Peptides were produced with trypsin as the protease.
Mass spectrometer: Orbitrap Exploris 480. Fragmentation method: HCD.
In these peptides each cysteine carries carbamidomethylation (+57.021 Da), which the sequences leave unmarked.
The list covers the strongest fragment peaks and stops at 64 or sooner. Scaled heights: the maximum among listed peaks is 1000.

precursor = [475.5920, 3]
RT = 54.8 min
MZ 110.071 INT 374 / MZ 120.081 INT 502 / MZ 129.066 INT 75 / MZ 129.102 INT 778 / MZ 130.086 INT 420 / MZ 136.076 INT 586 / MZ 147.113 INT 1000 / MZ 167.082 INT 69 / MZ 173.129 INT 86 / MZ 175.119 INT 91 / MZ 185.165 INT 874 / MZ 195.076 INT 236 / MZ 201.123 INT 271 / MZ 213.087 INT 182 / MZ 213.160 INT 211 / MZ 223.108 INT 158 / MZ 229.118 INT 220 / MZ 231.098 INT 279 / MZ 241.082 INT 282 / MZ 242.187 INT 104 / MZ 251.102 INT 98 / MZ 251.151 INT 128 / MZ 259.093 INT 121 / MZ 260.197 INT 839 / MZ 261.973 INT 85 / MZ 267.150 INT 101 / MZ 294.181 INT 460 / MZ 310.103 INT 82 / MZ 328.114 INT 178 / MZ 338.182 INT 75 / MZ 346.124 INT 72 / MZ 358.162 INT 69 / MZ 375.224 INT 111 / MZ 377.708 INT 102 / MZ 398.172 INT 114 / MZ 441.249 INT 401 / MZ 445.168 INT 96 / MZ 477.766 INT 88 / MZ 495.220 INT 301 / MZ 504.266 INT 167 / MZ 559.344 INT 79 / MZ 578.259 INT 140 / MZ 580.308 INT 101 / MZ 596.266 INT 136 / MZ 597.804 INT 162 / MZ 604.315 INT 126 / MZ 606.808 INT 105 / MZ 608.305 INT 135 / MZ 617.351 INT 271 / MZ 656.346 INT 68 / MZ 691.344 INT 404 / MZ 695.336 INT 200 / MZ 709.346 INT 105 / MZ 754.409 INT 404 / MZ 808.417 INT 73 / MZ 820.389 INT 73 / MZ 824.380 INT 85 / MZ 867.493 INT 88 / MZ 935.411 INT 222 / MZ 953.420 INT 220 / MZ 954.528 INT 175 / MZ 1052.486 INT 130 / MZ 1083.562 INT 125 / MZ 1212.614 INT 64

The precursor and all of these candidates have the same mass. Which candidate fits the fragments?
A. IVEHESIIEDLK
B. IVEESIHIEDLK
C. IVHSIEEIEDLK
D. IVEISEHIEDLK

Option B.

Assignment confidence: 99%
Ion assignments: 110.07: imm. H, 129.10: y1-H2O, 130.09: y1-NH3, 147.11: y1, 173.13: internal SI-CO, 185.17: a2, 201.12: internal SI, 213.16: b2, 229.12: internal VE, 231.10: internal EE-CO, 241.08: internal EE-H2O, 242.19: y2-H2O, 251.15: internal IH, 259.09: internal EE, 260.20: y2, 328.11: internal EES-H2O, 338.18: internal SIH, 346.12: internal EES, 358.16: internal VEE, 375.22: y3, 377.71: y6++, 477.77: y8++, 495.22: internal HIED, 504.27: y4, 597.80: y10-H2O++, 606.81: y10++, 617.35: y5, 656.35: y11++, 754.41: y6, 808.42: b7, 867.49: y7, 954.53: y8, 1083.56: y9, 1212.61: y10